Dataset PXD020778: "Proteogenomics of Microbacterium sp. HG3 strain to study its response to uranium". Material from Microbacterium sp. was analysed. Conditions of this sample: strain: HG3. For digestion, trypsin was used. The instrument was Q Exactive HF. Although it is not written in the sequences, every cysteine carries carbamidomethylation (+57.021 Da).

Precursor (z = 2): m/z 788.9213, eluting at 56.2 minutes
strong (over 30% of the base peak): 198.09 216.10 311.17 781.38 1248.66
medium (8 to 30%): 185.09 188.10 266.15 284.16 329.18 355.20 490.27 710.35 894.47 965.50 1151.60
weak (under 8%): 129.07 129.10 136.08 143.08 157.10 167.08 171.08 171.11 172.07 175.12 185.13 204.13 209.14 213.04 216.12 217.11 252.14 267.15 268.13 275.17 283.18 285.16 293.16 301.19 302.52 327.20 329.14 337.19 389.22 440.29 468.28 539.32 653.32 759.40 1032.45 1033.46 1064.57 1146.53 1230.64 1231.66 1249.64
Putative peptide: NTIPSVAIAGYTNAGK
Confidence in the match: 0.99
Next best: n/a
Elemental formula: C69H113N19O23
Precursor error: +1.5 ppm
Bond coverage: 13 of 15
Measured neutral mass: 1575.828 Da
Residues whose order the peaks leave open: N1-T2, G15-K16
Assigned peaks:
1248.66 y13
198.09 b2-H2O
216.10 b2
311.17 b3-H2O
781.38 y8
965.50 y10
188.10 a2
710.35 y7
329.18 b3
355.20 int(PSVA)
894.47 y9
284.16 int(PSV)
266.15 int(PSV-H2O)
185.09 int(PS)
490.27 y5
1151.60 y12
1230.64 y13-H2O
1064.57 y11
653.32 y6
389.22 y4
167.08 int(PS-H2O)
468.28 int(PSVAI)
275.17 y3
129.10 y1-H2O
204.13 y2
129.07 int(AG)
301.19 a3
185.13 int(AI)
136.08 immonium Y
157.10 int(PS-CO)
539.32 int(PSVAIA)
171.11 int(VA)